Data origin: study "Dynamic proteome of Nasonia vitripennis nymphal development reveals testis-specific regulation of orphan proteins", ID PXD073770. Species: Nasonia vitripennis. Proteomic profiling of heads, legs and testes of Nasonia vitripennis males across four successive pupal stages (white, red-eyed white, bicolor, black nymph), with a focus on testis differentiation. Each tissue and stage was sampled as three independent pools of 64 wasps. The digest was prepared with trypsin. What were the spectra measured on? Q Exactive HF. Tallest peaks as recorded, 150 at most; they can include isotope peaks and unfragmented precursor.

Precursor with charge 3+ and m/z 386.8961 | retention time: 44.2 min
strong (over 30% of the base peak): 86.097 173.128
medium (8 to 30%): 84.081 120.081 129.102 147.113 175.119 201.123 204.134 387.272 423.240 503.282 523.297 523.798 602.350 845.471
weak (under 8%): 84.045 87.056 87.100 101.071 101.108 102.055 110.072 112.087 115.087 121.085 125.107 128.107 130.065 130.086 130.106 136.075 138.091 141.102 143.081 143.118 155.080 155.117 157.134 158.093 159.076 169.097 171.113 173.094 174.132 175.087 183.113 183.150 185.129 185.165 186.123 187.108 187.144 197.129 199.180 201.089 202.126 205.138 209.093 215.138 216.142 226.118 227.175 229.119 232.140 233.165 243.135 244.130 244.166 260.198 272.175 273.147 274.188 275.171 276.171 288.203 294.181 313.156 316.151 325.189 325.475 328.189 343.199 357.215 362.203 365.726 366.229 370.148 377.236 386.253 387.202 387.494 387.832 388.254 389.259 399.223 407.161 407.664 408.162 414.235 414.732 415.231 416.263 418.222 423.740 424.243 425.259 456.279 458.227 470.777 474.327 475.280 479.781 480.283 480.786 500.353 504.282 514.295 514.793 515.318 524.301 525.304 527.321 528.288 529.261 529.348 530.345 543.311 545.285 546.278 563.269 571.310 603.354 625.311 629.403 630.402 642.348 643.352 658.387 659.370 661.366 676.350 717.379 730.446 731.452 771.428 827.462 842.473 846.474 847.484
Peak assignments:
84.081 K-NH3 immonium
86.097 L/I immonium
87.100 L/I immonium+i
101.108 K immonium
129.102 y(1)-H2O
130.086 y(1)-NH3
130.106 y(1)-H2O+i
138.091 y(3)^2
147.113 y(1)
157.134 int. LA-CO
173.128 a(2)
174.132 a(2)+i
183.113 b(2)-H2O
185.129 int. LA
186.123 y(2)-H2O
187.108 y(2)-NH3
201.123 b(2)
202.126 b(2)+i
204.134 y(2)
205.138 y(2)+i
229.119 int. ID
244.130 int. DK
275.171 y(3)
316.151 int. SID
328.189 int. VDL
343.199 int. DKV
357.215 y(7)-NH3^2
365.726 y(7)^2
366.229 y(7)^2+i
399.223 int. VDLA
414.235 y(8)-H2O^2
423.240 y(8)^2
423.740 y(8)^2+i
424.243 y(8)^2+2i
456.279 int. IDKV
458.227 int. DKVD
470.777 y(9)-H2O^2
479.781 y(9)^2
480.283 y(9)^2+i
480.786 y(9)^2+2i
503.282 y(5)
504.282 y(5)+i
514.295 y(10)-H2O^2
514.793 y(10)-H2O^2+i
523.297 y(10)^2
523.798 y(10)^2+i
524.301 y(10)^2+2i
602.350 y(6)
603.354 y(6)+i
730.446 y(7)
731.452 y(7)+i
771.428 b(7)
827.462 y(8)-H2O
845.471 y(8)
846.474 y(8)+i
847.484 y(8)+2i
Suggested sequence: LSIDKVDLAGK
Conf.: secure
PTMs: none
Formula: C51H91N13O17
Monoisotopic mass: 1157.6656 Da
Cleavages seen: 10 of 10
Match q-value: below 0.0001
From protein: Phosphoglycerate kinase (A0A7M7LML8)
Location: 59-69
Species: Nasonia vitripennis
Neutral mass: 1157.666 Da